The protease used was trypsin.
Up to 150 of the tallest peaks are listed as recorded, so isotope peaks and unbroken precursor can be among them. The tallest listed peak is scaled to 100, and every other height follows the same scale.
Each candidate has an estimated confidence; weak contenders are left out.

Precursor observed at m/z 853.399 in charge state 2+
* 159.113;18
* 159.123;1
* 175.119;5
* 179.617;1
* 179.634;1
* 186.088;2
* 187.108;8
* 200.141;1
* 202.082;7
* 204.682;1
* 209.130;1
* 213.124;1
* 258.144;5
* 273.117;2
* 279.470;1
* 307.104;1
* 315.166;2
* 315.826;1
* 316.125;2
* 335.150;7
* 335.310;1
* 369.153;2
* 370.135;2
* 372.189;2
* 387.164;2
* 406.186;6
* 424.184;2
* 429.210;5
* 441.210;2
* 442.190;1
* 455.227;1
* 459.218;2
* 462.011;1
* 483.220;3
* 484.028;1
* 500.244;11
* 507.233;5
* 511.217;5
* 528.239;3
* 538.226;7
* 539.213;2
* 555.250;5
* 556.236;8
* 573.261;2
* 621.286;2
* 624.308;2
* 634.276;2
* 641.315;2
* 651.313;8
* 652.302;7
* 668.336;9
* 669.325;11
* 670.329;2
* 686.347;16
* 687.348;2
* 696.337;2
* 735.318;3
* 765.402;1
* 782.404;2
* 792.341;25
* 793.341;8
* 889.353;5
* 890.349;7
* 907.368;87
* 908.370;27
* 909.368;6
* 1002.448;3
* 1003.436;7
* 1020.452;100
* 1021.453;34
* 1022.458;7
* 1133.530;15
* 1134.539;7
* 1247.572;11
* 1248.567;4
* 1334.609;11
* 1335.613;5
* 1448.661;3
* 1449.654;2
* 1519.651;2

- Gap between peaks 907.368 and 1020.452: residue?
  That is a gap of 113.084, so it matches leucine or isoleucine (L/I) (residue mass 113.084).

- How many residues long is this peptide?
  16 residues in total.

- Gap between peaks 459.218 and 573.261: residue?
  The gap equals 114.043 and corresponds to asparagine (N), which has a residue mass of 114.043.

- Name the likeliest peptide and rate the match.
  SVANSNIIN(+0.98)GNNTAC(+57.02)R
Confidence: firm

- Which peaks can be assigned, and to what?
  159.113 [a2] | 175.119 [y1] | 186.088 [int. AN] | 187.108 [b2] | 202.082 [int. NS] | 258.144 [b3] | 273.117 [int. ANS] | 315.166 [int. SNI] | 316.125 [int. NSN] | 335.150 [y2] | 372.189 [b4] | 387.164 [int. ANSN] | 406.186 [y3] | 429.210 [int. NSNI] | 441.210 [b5-H2O] | 442.190 [b5-NH3] | 459.218 [b5] | 507.233 [y4] | 555.250 [b6-H2O] | 556.236 [b6-NH3] | 573.261 [b6] | 668.336 [b7-H2O] | 669.325 [b7-NH3] | 670.329 [b7-NH3 M+1] | 686.347 [b7] | 687.348 [b7 M+1] | 735.318 [y6] | 782.404 [b8-NH3] | 792.341 [y7] | 793.341 [y7 M+1] | 889.353 [y8-H2O] | 890.349 [y8-NH3] | 907.368 [y8] | 908.370 [y8 M+1] | 909.368 [y8 M+2] | 1002.448 [y9-H2O] | 1003.436 [y9-NH3] | 1020.452 [y9] | 1021.453 [y9 M+1] | 1022.458 [y9 M+2] | 1133.530 [y10] | 1134.539 [y10 M+1] | 1247.572 [y11] | 1248.567 [y11 M+1] | 1334.609 [y12] | 1335.613 [y12 M+1] | 1448.661 [y13] | 1449.654 [y13 M+1]

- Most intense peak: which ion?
  The peak at m/z 1020.452 is y9: the last 9 residues (INGNNTACR), charge 1+.

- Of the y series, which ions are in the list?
  y1, y2, y3, y4, y6, y7, y8, y9, y10, y11, y12 and y13.